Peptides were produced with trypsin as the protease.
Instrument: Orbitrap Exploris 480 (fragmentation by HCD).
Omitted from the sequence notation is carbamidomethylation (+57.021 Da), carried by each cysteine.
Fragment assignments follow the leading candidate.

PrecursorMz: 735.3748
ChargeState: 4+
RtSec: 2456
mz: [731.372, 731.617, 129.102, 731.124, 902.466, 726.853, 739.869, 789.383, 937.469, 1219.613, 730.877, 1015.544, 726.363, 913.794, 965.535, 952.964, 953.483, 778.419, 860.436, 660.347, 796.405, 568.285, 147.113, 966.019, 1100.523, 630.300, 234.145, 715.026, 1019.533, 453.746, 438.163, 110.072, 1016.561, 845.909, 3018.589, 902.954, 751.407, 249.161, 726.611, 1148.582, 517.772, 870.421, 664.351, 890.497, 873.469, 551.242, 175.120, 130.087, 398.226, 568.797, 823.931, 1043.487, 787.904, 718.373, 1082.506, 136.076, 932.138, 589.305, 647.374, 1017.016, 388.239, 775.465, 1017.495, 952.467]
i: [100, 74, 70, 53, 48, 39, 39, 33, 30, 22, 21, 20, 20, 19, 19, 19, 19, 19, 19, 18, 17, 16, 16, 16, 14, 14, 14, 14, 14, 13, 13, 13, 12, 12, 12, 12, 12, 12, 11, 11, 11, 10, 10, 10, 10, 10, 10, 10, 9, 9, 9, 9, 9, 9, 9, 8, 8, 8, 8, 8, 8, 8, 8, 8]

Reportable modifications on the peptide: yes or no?
No, nothing to report.

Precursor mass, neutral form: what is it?
Neutral mass = 4 × (m/z − 1.00728) = 2937.470 Da.

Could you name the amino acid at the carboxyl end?
The residue is lysine (K).

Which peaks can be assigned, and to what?
147.113: y1, 234.145: y2, 647.374: y6, 775.465: y7, 388.239: y7²⁺, 890.497: y8, 1019.533: y9, 1148.582: y10, 1219.613: y11, 730.877: y13²⁺, 845.909: y15²⁺, 902.466: y16²⁺, 952.964: y17²⁺, 1017.016: y18²⁺, 913.794: y24³⁺, 937.469: y25³⁺, 778.419: b7, 453.746: b8²⁺, 517.772: b9²⁺, 739.869: b13²⁺, 796.405: b14²⁺, 860.436: b15²⁺, 1082.506: b19²⁺, 129.102: y1-H2O, 130.087: y1-NH3, 873.469: y8-NH3, 1017.495: b9-NH3, 787.904: b14-NH3²⁺, 731.124: p-NH3⁴⁺, 110.072: imm H, 731.372: p-NH3⁴⁺ M+1, 731.617: p-NH3⁴⁺ M+2

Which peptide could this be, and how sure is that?
* KALQEAHQQTLDDLQAEEDKVNSLSK (confidence 0.99)

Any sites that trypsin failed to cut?
Uncut after K1 and K20; total 2.